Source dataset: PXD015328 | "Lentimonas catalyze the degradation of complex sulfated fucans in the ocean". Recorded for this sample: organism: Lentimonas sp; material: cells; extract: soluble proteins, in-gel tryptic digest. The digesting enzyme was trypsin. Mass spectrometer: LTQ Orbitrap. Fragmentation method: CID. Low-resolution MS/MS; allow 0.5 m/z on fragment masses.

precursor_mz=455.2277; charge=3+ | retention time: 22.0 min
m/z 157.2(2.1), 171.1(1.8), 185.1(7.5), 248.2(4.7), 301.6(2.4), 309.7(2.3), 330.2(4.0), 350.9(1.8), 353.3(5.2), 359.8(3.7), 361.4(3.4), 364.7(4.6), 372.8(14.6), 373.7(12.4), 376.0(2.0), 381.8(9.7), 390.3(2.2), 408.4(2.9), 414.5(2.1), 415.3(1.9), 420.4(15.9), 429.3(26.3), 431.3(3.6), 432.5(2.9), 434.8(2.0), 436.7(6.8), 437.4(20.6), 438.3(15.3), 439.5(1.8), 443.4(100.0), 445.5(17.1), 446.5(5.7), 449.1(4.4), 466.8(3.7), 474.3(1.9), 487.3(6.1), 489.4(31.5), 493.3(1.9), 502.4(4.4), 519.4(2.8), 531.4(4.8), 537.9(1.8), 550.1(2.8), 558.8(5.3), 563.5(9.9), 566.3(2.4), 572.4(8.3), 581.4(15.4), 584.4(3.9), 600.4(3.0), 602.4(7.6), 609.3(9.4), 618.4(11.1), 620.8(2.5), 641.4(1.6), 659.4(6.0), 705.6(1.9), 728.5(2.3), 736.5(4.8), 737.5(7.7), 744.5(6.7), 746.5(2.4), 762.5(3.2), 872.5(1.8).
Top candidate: SPSTTGAGSEGALTK (prob. 0.99)
Molecular formula: C55H94N16O24; Monoisotopic mass: 1362.6627 Da; Error: -1.0 ppm; Share of listed intensity explained: 39%; Backbone bonds with an ion: 11 of 14; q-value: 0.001; Neutral mass: 1362.661 Da
Ion assignments: 157.2: a2+, 185.1: b2+, 248.2: y2+, 309.7: y6++, 330.2: b8++, 353.3: y7++, 361.4: y3+, 372.8: y8-H2O++, 381.8: y8++, 429.3: b10-H2O++, 466.8: b11++, 474.3: b5+, 489.4: y5+, 502.4: b12++, 531.4: b6+, 558.8: b13++, 581.4: y13-H2O++, 602.4: b7+, 609.3: b14++, 618.4: y6+, 659.4: b8+, 744.5: y8-H2O+, 746.5: b9+, 762.5: y8+